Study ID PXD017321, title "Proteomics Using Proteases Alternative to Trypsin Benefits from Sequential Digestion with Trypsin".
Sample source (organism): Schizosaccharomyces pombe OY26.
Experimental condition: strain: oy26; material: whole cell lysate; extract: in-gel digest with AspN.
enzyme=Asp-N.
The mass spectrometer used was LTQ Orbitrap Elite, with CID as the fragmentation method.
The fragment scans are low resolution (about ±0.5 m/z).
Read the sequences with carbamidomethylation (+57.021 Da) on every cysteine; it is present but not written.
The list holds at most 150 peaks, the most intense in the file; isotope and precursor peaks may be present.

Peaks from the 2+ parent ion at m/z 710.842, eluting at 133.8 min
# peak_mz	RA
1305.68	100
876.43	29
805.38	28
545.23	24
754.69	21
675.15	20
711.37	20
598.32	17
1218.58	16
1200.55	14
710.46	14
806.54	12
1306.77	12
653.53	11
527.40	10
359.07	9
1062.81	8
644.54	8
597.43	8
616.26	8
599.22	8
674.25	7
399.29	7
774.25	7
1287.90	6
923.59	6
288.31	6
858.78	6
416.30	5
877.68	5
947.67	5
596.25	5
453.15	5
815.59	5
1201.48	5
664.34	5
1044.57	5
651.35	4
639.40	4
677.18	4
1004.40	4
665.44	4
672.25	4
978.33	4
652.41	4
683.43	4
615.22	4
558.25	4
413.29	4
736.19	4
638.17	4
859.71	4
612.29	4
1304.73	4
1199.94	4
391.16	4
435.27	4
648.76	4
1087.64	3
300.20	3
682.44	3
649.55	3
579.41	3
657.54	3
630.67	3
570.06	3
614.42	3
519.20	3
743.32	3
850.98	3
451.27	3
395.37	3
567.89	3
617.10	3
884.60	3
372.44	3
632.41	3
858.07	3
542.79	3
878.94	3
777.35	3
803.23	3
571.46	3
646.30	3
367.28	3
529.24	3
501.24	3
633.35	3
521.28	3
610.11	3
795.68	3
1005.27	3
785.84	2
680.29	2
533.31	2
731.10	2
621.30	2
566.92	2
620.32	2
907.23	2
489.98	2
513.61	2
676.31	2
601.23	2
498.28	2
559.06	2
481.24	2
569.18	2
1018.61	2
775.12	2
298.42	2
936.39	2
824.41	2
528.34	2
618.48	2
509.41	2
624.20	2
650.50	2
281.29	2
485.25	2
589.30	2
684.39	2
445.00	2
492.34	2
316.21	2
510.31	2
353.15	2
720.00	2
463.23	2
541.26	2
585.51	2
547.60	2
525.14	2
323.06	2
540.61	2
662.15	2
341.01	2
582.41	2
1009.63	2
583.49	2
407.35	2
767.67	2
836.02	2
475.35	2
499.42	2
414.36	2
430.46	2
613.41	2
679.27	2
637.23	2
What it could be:
  [Acetyl]-MNAGEFLAQTLSP - 99%
Modified residues: acetylation on the N-terminus
Chemical formula: C62H97N15O21S
Monoisotopic mass: 1419.6704 Da
Cleavages seen: 6 of 12
Organism: Schizosaccharomyces pombe
Precursor neutral mass: 1419.669 Da
Stretches of unproven order: M1-A3, E5-L7, A8-Q9, T10-L11
Peaks accounted for: 616.26 -> y6 | 1062.81 -> y10 | 359.07 -> b3 | 416.30 -> b4 | 805.38 -> b7 | 1004.40 -> b9 | 1218.58 -> b11 | 1305.68 -> b12 | 598.32 -> y6-H2O | 1044.57 -> y10-H2O | 674.25 -> b6-H2O | 675.15 -> b6-NH3 | 1200.55 -> b11-H2O | 527.40 -> b5-H2O or y5-H2O | 545.23 -> b5 or y5 | 876.43 -> b8 or y8 | 617.10 -> y6 isotope | 676.31 -> b6-NH3 isotope | 806.54 -> b7 isotope | 1005.27 -> b9 isotope | 1306.77 -> b12 isotope